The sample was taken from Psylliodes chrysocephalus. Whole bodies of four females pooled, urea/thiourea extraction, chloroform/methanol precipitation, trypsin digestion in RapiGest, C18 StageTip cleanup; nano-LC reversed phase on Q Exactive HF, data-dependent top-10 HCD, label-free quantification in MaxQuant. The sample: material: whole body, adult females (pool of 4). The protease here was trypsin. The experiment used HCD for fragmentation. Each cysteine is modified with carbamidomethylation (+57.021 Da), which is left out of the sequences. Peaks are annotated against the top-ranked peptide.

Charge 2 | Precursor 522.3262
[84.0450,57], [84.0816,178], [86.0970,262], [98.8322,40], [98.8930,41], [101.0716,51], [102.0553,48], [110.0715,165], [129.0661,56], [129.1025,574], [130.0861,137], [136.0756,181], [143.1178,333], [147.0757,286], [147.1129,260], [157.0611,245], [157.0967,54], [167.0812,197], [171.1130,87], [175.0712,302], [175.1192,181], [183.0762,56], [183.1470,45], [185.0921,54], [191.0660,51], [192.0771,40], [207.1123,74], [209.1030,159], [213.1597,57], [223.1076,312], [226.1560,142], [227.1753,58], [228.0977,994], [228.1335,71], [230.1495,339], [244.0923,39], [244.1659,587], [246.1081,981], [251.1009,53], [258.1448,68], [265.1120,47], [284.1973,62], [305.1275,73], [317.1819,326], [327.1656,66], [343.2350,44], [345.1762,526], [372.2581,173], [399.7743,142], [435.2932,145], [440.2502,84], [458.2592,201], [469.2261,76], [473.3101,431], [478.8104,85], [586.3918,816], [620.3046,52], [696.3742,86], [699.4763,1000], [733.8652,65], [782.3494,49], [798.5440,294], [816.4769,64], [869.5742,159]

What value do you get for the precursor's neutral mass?
Taking the proton mass 1.00728 off the m/z and then multiplying by 2 gives 1042.638 Da.

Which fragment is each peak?
y1 +K	147.1129
y2 +P	244.1659
y3 +K	372.2581
y4 +T	473.3101
y5 +I	586.3918
y6 +L	699.4763
y7 +V	798.5440
y7++	399.7743
y8 +A	869.5742
y8++	435.2932
y9++ +S	478.8104
b2 +SS	175.0712
b3 +A	246.1081
b4 +V	345.1762
b5 +L	458.2592
y1-H2O	129.1025
y1-NH3	130.0861
y2-H2O	226.1560
b2-H2O	157.0611
b3-H2O	228.0977
b4-H2O	327.1656
b5-H2O	440.2502
a2	147.0757
a4	317.1819
int. AV-CO	143.1178
int. AV	171.1130
int. VL	213.1597
int. LI	227.1753
int. TK	230.1495
int. SAV	258.1448
int. AVL	284.1973
int. ITK	343.2350
immonium K-NH3	84.0816
immonium L/I	86.0970

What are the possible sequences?
SSAVLITKPK
ID confidence: 99%

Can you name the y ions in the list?
y1, y2, y3, y4, y5, y6, y7, y8 and y9.

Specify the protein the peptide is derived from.
Large ribosomal subunit protein uL23 N-terminal domain-containing protein (PSYICH_LOCUS1606, A0A9P0CHV9), residues 126 to 135.

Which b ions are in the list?
b2, b3, b4 and b5.